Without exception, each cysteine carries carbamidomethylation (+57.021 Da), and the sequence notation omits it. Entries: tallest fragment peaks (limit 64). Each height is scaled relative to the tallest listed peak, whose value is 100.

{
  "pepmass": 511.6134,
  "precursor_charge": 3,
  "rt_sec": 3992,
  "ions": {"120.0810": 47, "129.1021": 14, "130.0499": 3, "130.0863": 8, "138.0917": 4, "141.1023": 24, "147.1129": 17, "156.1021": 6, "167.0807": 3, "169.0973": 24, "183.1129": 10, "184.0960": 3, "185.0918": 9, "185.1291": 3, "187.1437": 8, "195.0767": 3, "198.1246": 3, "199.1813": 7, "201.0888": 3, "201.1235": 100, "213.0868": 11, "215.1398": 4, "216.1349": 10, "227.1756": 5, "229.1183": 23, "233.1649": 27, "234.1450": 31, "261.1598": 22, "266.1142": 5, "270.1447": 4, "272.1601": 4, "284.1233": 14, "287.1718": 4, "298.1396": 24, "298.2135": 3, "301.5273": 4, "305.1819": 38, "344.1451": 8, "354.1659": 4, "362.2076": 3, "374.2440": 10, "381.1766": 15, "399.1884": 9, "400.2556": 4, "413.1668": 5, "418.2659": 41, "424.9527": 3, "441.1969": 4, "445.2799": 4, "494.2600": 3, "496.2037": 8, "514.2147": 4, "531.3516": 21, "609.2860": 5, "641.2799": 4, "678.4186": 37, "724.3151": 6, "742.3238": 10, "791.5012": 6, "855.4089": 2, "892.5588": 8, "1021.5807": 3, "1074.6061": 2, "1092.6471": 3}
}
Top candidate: DLDPAETLFIIASK
Estimated confidence: very strong
Elemental formula: C70H113N15O23; Precursor mass error: +3.3 ppm; Intensity explained: 87%; Cleavages seen: 11 of 13; Observed mass: 1531.818 Da
Fragment matches: {"147.11": "y(1)", "234.15": "y(2)", "305.18": "y(3)", "418.27": "y(4)", "531.35": "y(5)", "678.42": "y(6)", "791.50": "y(7)", "892.56": "y(8)", "229.12": "b(2)", "344.15": "b(3)", "441.20": "b(4)", "641.28": "b(6)", "742.32": "b(7)", "855.41": "b(8)", "129.10": "y(1)-H2O", "130.09": "y(1)-NH3", "216.13": "y(2)-H2O", "287.17": "y(3)-H2O", "400.26": "y(4)-H2O", "724.32": "b(7)-H2O", "201.12": "a(2)", "141.10": "int(PA-CO)", "169.10": "int(PA)", "185.09": "int(DP-CO)", "185.13": "int(IA)", "187.14": "int(TL-CO)", "199.18": "int(II-CO)", "201.09": "int(AE)", "213.09": "int(DP)", "215.14": "int(TL)", "227.18": "int(II)", "233.16": "int(LF-CO)", "261.16": "int(LF)", "272.16": "int(IAS)", "284.12": "int(DPA)", "298.14": "int(PAE)", "298.21": "int(IIA)", "362.21": "int(TLF)", "374.24": "int(LFI)", "399.19": "int(PAET)", "413.17": "int(DPAE)", "445.28": "int(FIIA)", "120.08": "imm(F)"}

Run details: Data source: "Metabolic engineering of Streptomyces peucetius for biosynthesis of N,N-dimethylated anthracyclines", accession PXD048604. organism=Streptomyces peucetius subsp. caesius. Peptides were produced with trypsin as the protease. Instrument: Q Exactive HF (fragmentation by HCD).